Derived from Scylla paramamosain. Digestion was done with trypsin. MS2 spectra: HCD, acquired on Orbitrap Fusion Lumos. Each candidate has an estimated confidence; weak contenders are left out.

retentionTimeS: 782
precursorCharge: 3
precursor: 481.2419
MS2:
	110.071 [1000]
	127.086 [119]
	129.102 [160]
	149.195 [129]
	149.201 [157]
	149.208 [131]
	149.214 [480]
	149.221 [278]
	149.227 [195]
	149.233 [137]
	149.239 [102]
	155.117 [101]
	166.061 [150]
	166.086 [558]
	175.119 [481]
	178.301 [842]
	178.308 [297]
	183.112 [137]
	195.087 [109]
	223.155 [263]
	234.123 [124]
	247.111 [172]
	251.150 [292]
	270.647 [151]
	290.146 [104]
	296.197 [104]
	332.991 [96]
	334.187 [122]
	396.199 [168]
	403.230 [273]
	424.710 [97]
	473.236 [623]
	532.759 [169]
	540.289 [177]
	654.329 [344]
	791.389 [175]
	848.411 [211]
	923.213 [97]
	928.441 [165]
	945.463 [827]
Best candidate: VM(+15.99)LHPGHNHLDR (almost certain, 99%)
Calculated mass: 1440.7045 Da; Bond coverage: 9 of 11; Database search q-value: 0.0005; Protein match: Tyrosinase copper-binding domain-containing protein (O3P69_015327, A0AAW0T6A2); Residues: 533-544; Order not shown by the fragments: V1-M2, L3-H4
Fragment ions:
imm(H): 110.071
y1: 175.119
b2-CH4SO: 183.112
GH internal: 195.087
LH-CO internal: 223.155
b2: 247.111
LH internal: 251.150
y4^2: 270.647
y2: 290.146
b3-CH4SO: 296.197
y6^2: 396.199
y3: 403.230
y7^2: 424.710
y8^2: 473.236
y9-H2O^2: 532.759
y4: 540.289
y5: 654.329
y6: 791.389
y7: 848.411
y8-NH3: 928.441
y8: 945.463